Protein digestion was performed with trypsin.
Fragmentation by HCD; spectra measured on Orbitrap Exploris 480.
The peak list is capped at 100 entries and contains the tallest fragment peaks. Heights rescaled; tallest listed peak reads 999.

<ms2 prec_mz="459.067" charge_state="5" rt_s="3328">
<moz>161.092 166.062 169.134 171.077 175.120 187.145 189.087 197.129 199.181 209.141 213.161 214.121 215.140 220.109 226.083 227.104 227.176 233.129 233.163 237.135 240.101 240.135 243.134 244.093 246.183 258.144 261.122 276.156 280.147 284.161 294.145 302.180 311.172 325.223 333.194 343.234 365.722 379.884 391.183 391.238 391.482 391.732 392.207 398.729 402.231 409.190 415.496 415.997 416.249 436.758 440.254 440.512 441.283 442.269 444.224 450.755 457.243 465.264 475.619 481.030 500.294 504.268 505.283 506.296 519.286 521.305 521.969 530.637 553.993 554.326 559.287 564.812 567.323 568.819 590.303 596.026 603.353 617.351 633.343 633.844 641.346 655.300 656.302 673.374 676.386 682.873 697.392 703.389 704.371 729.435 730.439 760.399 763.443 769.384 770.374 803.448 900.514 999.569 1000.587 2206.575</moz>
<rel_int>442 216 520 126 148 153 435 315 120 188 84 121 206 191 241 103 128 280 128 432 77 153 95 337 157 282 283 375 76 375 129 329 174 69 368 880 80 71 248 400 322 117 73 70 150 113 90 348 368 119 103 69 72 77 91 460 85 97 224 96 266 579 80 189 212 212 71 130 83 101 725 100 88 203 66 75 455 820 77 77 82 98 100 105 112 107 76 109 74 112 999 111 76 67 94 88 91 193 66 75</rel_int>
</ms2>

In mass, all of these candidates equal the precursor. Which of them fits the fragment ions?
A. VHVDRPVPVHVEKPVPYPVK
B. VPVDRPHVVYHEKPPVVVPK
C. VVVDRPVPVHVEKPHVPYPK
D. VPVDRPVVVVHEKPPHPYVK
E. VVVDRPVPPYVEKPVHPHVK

A fits best. Matched b and y ion counts: 16 for A, 9 for B, 2 for C, 6 for D and 2 for E.

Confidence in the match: 0.99
Fragment ions:
* 209.141 = a2
* 237.135 = b2
* 246.183 = y2
* 302.180 = y5^2
* 325.223 = y3-H2O
* 343.234 = y3
* 391.732 = y7-NH3^2
* 402.231 = b7^2
* 450.755 = b8^2
* 457.243 = internal-PVPY
* 500.294 = b9^2
* 506.296 = y4
* 530.637 = b14^3
* 568.819 = b10^2
* 590.303 = b5-NH3
* 603.353 = y5
* 676.386 = a6
* 682.873 = b12^2
* 704.371 = b6
* 803.448 = b7
* 900.514 = b8
* 999.569 = b9